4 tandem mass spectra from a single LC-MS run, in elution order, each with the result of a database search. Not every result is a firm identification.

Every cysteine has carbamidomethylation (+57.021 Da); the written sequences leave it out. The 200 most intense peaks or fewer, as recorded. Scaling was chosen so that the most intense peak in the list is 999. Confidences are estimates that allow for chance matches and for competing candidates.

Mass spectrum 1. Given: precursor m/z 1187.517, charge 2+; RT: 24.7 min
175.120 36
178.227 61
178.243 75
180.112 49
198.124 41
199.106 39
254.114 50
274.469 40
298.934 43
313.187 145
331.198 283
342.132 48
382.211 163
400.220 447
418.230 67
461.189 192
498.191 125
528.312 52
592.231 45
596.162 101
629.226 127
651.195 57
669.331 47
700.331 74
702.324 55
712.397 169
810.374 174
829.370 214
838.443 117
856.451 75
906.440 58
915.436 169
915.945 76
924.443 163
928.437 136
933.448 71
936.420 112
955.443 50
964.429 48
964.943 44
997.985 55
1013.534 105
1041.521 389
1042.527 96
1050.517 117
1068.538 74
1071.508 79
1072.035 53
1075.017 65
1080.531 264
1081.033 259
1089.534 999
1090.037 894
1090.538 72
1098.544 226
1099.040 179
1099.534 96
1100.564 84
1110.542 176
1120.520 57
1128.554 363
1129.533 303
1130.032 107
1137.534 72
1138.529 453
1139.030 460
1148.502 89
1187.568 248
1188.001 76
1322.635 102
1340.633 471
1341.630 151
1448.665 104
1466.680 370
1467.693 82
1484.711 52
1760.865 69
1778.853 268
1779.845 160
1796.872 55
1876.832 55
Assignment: SPERTEEVLSPDGS(ph)PSKSPS(ph)K (prob. 0.60); else SPERTEEVLSPDGS(ph)PSKS(ph)PSK (prob. 0.35)
The doubt is over which residue is modified.
Peak identities (top candidate): 313.187 -> y3-H3PO4, 400.220 -> y4-H3PO4, 498.191 -> y4, 528.312 -> y5-H3PO4, 700.331 -> b6, 712.397 -> y7-H3PO4, 810.374 -> y7, 829.370 -> b7, 928.437 -> b8, 933.448 -> b18-H3PO4++, 936.420 -> y9-H3PO4, 1041.521 -> b9, 1042.527 -> b9 13C, 1100.564 -> a10, 1110.542 -> b10-H2O, 1128.554 -> b10, 1138.529 -> p-H3PO4++, 1139.030 -> p-H3PO4++ 13C, 1148.502 -> y11-H3PO4, 1340.633 -> b12, 1341.630 -> b12 13C, 1466.680 -> b14-H3PO4, 1467.693 -> b14-H3PO4 13C, 1778.853 -> b17-H3PO4, 1779.845 -> b17-H3PO4 13C, 1876.832 -> b17

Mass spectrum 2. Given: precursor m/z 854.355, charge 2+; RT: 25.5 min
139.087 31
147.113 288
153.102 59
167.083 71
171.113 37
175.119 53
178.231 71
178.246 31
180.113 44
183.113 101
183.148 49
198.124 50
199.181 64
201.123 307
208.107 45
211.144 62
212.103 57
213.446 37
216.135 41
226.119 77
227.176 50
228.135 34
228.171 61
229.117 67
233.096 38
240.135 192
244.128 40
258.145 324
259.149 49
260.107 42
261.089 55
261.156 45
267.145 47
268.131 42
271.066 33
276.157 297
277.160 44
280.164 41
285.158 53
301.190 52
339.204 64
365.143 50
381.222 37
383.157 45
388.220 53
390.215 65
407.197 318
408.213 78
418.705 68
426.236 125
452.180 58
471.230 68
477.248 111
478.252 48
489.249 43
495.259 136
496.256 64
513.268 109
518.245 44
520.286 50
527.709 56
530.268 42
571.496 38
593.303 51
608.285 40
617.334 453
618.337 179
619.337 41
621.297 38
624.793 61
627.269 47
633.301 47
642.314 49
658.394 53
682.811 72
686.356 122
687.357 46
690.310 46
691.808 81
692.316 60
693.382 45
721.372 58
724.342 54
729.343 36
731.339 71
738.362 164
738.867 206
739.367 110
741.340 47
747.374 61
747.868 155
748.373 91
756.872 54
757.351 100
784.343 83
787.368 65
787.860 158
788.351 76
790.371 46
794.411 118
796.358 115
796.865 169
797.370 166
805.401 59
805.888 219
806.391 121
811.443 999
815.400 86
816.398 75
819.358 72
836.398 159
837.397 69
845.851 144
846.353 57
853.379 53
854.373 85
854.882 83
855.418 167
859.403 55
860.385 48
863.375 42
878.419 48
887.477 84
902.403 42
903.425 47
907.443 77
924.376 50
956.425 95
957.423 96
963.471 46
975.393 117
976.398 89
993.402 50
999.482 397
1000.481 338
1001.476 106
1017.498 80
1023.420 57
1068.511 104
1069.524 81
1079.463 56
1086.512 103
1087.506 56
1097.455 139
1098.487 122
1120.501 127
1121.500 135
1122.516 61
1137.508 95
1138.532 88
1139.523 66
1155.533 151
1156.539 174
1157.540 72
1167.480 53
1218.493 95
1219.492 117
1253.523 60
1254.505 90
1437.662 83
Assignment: EVKS(ph)SPSES(ph)PLMEK (prob. 0.60); else EVKSS(ph)PSES(ph)PLMEK (prob. 0.35)
The doubt is over which residue is modified.
Peak identities (top candidate): 147.113 -> y1, 201.123 -> a2, 229.117 -> b2, 258.145 -> y2-H2O, 259.149 -> y2-H2O 13C, 276.157 -> y2, 277.160 -> y2 13C, 339.204 -> b3-H2O, 407.197 -> y3, 426.236 -> b4-H3PO4, 471.230 -> internal-PLME, 513.268 -> b5-H3PO4, 520.286 -> y4, 617.334 -> y5, 618.337 -> y5 13C, 619.337 -> y5 13C2, 627.269 -> y11-H3PO4++, 686.356 -> y6-H3PO4, 687.357 -> y6-H3PO4 13C, 784.343 -> y6, 815.400 -> y7-H3PO4, 816.398 -> y7-H3PO4 13C, 845.851 -> p-NH3++, 846.353 -> p-NH3++ 13C, 924.376 -> b8, 993.402 -> b9-H3PO4, 999.482 -> y9-H3PO4, 1000.481 -> y9-H3PO4 13C, 1001.476 -> y9-H3PO4 13C2, 1079.463 -> y9-H2O, 1086.512 -> y10-H3PO4, 1087.506 -> y10-H3PO4 13C, 1097.455 -> y9, 1167.480 -> y10-NH3, 1253.523 -> y11-H3PO4

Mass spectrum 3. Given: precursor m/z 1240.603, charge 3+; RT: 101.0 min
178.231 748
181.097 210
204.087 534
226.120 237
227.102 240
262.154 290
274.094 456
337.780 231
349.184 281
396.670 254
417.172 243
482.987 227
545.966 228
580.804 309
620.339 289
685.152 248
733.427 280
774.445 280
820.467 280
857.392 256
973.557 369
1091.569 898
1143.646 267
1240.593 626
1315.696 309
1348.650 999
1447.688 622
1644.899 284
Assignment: LRDLLYAQGLGDITDMTNALVGMS(ph)PSSSLSALSSR (prob. 0.90)
Peak identities: 262.154 -> y2, 349.184 -> y3, 580.804 -> y12-H3PO4++, 620.339 -> y6, 733.427 -> y7, 774.445 -> b6, 820.467 -> y8, 973.557 -> b8, 1091.569 -> y11, 1143.646 -> b10, 1315.696 -> b12, 1348.650 -> y14-H3PO4

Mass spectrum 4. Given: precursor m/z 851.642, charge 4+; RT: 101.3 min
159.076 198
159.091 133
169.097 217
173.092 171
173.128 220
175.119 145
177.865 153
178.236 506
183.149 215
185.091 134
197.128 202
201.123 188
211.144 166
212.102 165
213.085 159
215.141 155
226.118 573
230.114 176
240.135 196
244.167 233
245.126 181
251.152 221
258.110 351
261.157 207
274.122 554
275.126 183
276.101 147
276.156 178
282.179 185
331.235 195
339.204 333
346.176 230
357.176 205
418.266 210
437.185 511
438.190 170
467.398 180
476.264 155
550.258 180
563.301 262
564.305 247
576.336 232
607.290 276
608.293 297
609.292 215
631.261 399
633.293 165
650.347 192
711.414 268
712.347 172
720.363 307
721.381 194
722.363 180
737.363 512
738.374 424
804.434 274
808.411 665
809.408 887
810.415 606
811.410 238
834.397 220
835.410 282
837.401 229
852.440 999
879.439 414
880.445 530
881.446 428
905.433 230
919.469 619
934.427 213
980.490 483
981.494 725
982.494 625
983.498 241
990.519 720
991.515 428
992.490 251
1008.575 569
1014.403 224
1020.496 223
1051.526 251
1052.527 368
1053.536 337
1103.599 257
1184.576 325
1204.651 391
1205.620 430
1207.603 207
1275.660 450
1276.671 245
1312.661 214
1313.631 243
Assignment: HLS(ph)NVSSTGSIDMVDS(ph)PQLATLADEVSASLAK (prob. 0.25); else HLS(ph)NVSSTGS(ph)IDMVDSPQLATLADEVSASLAK (prob. 0.20); else HLS(ph)NVS(ph)STGSIDMVDSPQLATLADEVSASLAK (prob. 0.10); else HLS(ph)NVSS(ph)TGSIDMVDSPQLATLADEVSASLAK (prob. 0.10)
The doubt is over which residue is modified.
Peak identities (top candidate): 201.123 -> y2-NH3, 251.152 -> b2, 331.235 -> y3, 339.204 -> internal-PQL, 418.266 -> y4, 576.336 -> y6, 631.261 -> b5, 804.434 -> y8, 808.411 -> b8-H3PO4, 919.469 -> y9, 990.519 -> y10, 991.515 -> y10 13C, 1103.599 -> y11, 1204.651 -> y12, 1275.660 -> y13, 1276.671 -> y13 13C
Another precursor seems to contribute: LCYVALDFEQEMATAASSSSLEK (3+, m/z 850.73): 274.122 -> b2, 276.156 -> y2, 437.185 -> b3, 563.301 -> y5, 607.290 -> b5, 879.439 -> y9, 980.490 -> y10, 1051.526 -> y11

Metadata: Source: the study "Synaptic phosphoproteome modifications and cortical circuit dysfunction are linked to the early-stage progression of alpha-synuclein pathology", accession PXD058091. The sample was prepared from Mus musculus. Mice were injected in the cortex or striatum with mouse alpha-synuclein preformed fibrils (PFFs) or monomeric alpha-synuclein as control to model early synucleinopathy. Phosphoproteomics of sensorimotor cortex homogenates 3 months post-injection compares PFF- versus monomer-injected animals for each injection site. Sample conditions: strain: C57; material: sensorimotor cortex homogenate; treatment: monomeric alpha-synuclein (control); time: 3 months post-injection; extract: phosphopeptide enrichment (PolyMAC). Protein digestion was performed with trypsin. The spectra come from Orbitrap Fusion Lumos, and fragmentation was by HCD.